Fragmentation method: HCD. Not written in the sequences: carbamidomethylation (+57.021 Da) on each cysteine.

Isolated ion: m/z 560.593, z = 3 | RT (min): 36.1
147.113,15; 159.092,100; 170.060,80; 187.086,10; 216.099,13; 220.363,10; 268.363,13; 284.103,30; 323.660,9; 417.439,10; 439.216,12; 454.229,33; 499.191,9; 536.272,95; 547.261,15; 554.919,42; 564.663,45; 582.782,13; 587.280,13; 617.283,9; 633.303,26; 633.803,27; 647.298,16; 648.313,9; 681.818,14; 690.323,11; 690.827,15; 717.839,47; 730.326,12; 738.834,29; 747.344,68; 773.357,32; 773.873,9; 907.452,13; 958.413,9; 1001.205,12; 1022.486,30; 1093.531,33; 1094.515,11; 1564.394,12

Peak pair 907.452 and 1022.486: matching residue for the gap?
With a residue mass of 115.027, aspartate (D) matches the gap of 115.034.

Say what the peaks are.
147.113 y1, 439.216 y3, 536.272 y4, 907.452 y7, 454.229 y7^2, 1022.486 y8, 1093.531 y9, 547.261 y9^2, 582.782 y10^2, 633.303 y11^2, 690.323 y12^2, 747.344 y13^2, 647.298 y5-NH3, 323.660 y5-H2O^2, 681.818 y12-NH3^2, 738.834 y13-NH3^2, 284.103 b2-NH3, 499.191 b4-NH3, 554.919 precursor-NH3^3, 216.099 internal NT, 159.092 Imm-W, 633.803 y11^2 isotope, 690.827 y12^2 isotope

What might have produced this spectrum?
WNNTAADDKQPYEK
Conf.: almost certain, 99%